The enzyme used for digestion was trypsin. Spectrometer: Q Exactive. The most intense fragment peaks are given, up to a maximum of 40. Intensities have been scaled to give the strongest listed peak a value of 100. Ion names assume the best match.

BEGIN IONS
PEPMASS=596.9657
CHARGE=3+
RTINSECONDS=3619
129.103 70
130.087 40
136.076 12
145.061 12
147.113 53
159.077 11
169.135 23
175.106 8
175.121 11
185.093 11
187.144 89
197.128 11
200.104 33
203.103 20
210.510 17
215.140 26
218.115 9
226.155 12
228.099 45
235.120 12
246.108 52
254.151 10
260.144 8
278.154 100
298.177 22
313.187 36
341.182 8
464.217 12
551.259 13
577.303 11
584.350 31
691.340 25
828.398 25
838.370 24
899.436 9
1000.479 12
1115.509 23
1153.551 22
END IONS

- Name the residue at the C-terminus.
  Lysine, written K.

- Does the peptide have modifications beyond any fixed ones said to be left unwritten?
  No modifications to list.

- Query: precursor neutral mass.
  1787.875 Da, the result of (m/z minus 1.00728) times 3.

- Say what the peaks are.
  147.113 (y1 +K); 278.154 (y2 +M); 464.217 (y4 +AD); 577.303 (y5 +I); 691.340 (y6 +N); 828.398 (y7 +H); 899.436 (y8 +A); 1000.479 (y9 +T); 1115.509 (y10 +D); 145.061 (b2 +SG); 246.108 (b3 +T); 129.103 (y1-18); 130.087 (y1-17); 260.144 (y2-18); 228.099 (b3-18); 341.182 (b4-18); 218.115 (a3); 159.077 (GT internal); 175.106 (TT-28 internal); 185.093 (TT-18 internal); 187.144 (TL-28 internal); 197.128 (TL-18 internal); 203.103 (TT internal); 215.140 (TL internal)

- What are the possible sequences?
  SGTLTTLDTAHNIADMK - confident, 99%

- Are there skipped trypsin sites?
  Count: 0.

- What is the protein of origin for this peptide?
  Elongation factor 2, putative (BN1205_043820, B6KID3), residues 456 to 472.